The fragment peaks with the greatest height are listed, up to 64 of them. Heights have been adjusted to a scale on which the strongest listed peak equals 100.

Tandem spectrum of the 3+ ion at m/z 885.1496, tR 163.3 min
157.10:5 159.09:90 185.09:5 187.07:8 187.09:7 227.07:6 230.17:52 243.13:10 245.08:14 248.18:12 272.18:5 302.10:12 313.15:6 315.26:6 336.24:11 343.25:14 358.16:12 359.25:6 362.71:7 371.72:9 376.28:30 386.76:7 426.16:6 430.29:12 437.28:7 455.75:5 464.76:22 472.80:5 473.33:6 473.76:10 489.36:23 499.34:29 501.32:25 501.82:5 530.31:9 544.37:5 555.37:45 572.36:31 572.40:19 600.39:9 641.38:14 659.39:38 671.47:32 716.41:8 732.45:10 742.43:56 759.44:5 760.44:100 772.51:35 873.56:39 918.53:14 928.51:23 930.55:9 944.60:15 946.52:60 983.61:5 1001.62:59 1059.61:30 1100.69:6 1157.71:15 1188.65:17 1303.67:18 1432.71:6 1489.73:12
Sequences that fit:
  [TMT6plex]-LSAASTWLEDEGVGATTVM[Oxidation]LK[TMT6plex] (prob. 90%)
Theoretical neutral mass: 2652.4086 Da | Error: +6.9 ppm | Backbone bonds with an ion: 14 of 20 | From protein: Hypoxia up-regulated protein 1 (HYOU1, Q9Y4L1) | Protein positions: 775-795 | Organism: Homo sapiens | Precursor neutral mass: 2652.427 Da
Peak assignments:
mz,ion
157.10,internal GV
159.09,W immonium
187.07,internal EG
227.07,internal ED-18
230.17,cleaved tag
243.13,internal LE
245.08,internal ED
302.10,internal DEG
315.26,a_1
343.25,b_1
358.16,internal LED
359.25,y_1-17
376.28,y_1
430.29,b_2
473.33,a_3
489.36,y_2
501.32,b_3
544.37,a_4
572.36,b_4
572.40,y_3-64
641.38,b_5-18
659.39,b_5
671.47,y_4-64
732.45,a_6
742.43,b_6-18
760.44,b_6
772.51,y_5-64
873.56,y_6-64
918.53,a_7
928.51,b_7-18
944.60,y_7-64
946.52,b_7
1001.62,y_8-64
1059.61,b_8
1100.69,y_9-64
1157.71,y_10-64
1188.65,b_9
1303.67,b_10
1432.71,b_11
1489.73,b_12

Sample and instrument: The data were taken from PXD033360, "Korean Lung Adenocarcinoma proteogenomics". Organism: Homo sapiens. Sample conditions: material: lung tissue; clinical group: never-smoker lung adenocarcinoma without EGFR or ALK alteration; extract: tryptic peptides, high-pH reversed-phase fraction, global proteome; fraction: 9. Peptides were produced with trypsin as the protease. Instrument: Q Exactive, HCD.